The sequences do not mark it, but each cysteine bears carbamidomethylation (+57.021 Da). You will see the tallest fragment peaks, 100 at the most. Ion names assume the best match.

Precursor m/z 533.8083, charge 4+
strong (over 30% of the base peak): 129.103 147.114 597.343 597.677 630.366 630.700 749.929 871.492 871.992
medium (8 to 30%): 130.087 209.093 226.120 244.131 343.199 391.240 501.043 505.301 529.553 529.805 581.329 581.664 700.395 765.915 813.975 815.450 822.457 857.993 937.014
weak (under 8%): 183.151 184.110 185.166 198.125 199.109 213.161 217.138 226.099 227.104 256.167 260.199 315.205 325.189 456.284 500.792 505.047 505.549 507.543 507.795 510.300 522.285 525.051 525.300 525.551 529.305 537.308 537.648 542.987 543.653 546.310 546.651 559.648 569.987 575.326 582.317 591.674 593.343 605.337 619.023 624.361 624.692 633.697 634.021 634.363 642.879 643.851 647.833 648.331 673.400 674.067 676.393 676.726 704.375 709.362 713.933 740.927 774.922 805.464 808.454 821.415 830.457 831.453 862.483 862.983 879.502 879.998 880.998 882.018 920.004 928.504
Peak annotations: y1 147.114 | y2 260.199 | y3 391.240 | y5 605.337 | y7 821.415 | y10++ 582.317 | y11++ 647.833 | y12++ 704.375 | y14+++ 559.648 | y15+++ 597.343 | y16+++ 630.366 | y17++++ 505.047 | b2 244.131 | b3 343.199 | b4 456.284 | b14++ 813.975 | b14+++ 542.987 | b15++ 871.492 | b15+++ 581.329 | b16++ 937.014 | y1-H2O 129.103 | y1-NH3 130.087 | y14-NH3++ 830.457 | b2-H2O 226.120 | b2-NH3 227.104 | b3-H2O 325.189 | b14-NH3++ 805.464 | b15-H2O++ 862.483 | b15-NH3++ 862.983 | b16-NH3++ 928.504 | a3 315.205 | p-H2O++++ 529.305 | p-NH3++++ 529.553 | y17++++ 13C 505.301 | y17++++ 13C2 505.549 | p-NH3++++ 13C 529.805 | b15+++ 13C 581.664 | y15+++ 13C 597.677 | y16+++ 13C 630.700 | b15++ 13C 871.992
Rank 1: DKVLIRIMVSRSEVDMLK, probability 0.99
Mods: none | Calculated monoisotopic mass: 2131.1857 Da | Matched intensity: 71% | Precursor neutral mass: 2131.204 Da | Stretches of unproven order: I5-R6, V9-R11, S12-E13

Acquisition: Source organism: Homo sapiens. The peptides result from digestion with trypsin. Fragment ions were generated by HCD.